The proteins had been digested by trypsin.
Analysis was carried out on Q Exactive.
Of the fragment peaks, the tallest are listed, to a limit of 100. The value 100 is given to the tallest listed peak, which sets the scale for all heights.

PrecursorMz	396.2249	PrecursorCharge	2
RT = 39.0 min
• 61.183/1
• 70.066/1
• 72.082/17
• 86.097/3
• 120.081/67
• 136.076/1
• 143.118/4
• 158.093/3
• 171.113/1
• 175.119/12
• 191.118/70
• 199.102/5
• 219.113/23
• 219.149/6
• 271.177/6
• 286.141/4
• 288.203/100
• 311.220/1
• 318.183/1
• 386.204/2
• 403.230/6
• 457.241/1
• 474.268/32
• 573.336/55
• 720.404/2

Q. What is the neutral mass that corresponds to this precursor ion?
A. It is 790.435 Da, since (m/z − 1.00728) × 2 gives that value.

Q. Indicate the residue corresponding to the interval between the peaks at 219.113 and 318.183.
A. The distance between the peaks is 99.070, which fits the residue mass of valine (V), 99.068.

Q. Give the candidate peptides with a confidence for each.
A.
1) AFVADLR, probability 99%

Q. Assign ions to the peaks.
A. 175.119: y1 +R, 288.203: y2 +L, 403.230: y3 +D, 474.268: y4 +A, 573.336: y5 +V, 720.404: y6 +F, 219.113: b2 +AF, 318.183: b3 +V, 158.093: y1-NH3, 271.177: y2-NH3, 386.204: y3-NH3, 457.241: y4-NH3, 191.118: a2, 143.118: internal-VA-CO, 171.113: internal-VA, 286.141: internal-VAD, 72.082: Imm-V, 86.097: Imm-L/I, 120.081: Imm-F